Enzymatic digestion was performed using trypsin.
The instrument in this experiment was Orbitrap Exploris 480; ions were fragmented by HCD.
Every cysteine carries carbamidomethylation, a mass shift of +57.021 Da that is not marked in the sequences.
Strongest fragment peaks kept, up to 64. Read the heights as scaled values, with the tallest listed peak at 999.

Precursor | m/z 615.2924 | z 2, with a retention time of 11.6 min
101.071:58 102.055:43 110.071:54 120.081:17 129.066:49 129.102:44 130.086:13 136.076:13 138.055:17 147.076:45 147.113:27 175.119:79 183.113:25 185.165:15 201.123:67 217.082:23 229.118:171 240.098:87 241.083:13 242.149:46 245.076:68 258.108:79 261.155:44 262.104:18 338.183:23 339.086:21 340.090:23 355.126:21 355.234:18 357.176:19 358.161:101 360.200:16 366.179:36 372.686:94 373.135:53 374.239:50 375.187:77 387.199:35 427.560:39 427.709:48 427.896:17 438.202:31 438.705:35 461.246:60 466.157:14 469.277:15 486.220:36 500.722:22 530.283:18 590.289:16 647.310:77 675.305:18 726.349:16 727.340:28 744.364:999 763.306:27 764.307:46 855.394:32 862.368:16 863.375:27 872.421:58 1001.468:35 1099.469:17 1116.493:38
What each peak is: 101.071 = immonium Q; 102.055 = immonium E; 175.119 = y1; 201.123 = a2; 217.082 = DE-CO internal; 229.118 = b2; 240.098 = EQ-H2O internal; 245.076 = DE internal; 258.108 = EQ internal; 355.126 = DEQ-H2O internal; 358.161 = b3; 360.200 = y3; 372.686 = y7 2+; 373.135 = DEQ internal; 427.709 = y8-H2O 2+; 461.246 = y4; 486.220 = b4; 590.289 = y5; 647.310 = y6; 726.349 = y7-H2O; 727.340 = y7-NH3; 744.364 = y7; 855.394 = y8-NH3; 872.421 = y8; 1001.468 = y9; 1099.469 = y10-NH3; 1116.493 = y10
Proposed peptides: {"LDEQPGETNAR": "high"}
Molecular formula: C49H80N16O21; Calculated mass: 1228.5684 Da; Error: +1.5 ppm; Share of listed intensity explained: 69%; Cleavages seen: 9 of 10; Precursor neutral mass: 1228.570 Da; Residues whose order the peaks leave open: N9-A10